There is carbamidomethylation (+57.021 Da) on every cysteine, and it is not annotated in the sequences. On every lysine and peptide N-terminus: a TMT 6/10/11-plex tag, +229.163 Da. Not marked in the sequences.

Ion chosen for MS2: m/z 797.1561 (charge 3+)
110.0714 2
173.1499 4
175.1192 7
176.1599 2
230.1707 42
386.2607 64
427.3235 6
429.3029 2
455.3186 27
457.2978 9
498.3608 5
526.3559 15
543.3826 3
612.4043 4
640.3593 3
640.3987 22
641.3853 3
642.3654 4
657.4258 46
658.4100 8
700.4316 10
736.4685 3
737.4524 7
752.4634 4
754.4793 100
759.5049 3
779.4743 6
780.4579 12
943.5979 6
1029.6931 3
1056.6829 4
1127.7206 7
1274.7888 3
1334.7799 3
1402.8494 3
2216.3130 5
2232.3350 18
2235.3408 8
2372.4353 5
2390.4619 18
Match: VKEQLAFQVEQVKR [high, 90%]
Modified residues: only the fixed ones; Precursor mass error: +0.1 ppm; Matched intensity: 15%; Backbone bonds with an ion: 7 of 13; Protein match: Huntingtin-interacting protein 1-related protein (HIP1R, O75146); Residues: 488-501; Species: Homo sapiens; Observed mass: 2388.446 Da; Order taken from the database: V1-Q4, V9-E10, Q11-K13
Fragment ions:
110.0714 2 ?
173.1499 4 ?
175.1192 7 y_1
176.1599 2 ?
230.1707 42 intact tag
386.2607 64 ?
427.3235 6 ?
429.3029 2 ?
455.3186 27 ?
457.2978 9 ?
498.3608 5 ?
526.3559 15 ?
543.3826 3 ?
612.4043 4 ?
640.3593 3 ?
640.3987 22 ?
641.3853 3 ?
642.3654 4 ?
657.4258 46 ?
658.4100 8 ?
700.4316 10 ?
736.4685 3 ?
737.4524 7 ?
752.4634 4 ?
754.4793 100 ?
759.5049 3 y_4
779.4743 6 ?
780.4579 12 ?
943.5979 6 b_4
1029.6931 3 ?
1056.6829 4 b_5
1127.7206 7 b_6
1274.7888 3 b_7
1334.7799 3 ?
1402.8494 3 b_8
2216.3130 5 ?
2232.3350 18 ?
2235.3408 8 ?
2372.4353 5 ?
2390.4619 18 ?

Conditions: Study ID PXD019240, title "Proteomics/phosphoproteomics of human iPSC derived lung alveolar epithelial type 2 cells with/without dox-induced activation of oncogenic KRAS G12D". Sample species: Homo sapiens. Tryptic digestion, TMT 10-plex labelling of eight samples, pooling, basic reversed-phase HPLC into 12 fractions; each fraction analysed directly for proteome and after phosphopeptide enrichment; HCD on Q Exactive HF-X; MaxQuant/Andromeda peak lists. Sample conditions: strain: iPSC line with NKX2-1 GFP and SFTPC tdTomato reporters; material: iPSC-derived alveolar epithelial type 2 cells; genotype: doxycycline-inducible KRAS G12D in AAVS1; extract: whole proteome; tmt mix: doxycycline vs vehicle. Protease: trypsin. Spectra from Q Exactive HF-X. The peak lists were processed by MaxQuant, which moves fragments of known charge to their 1+ m/z.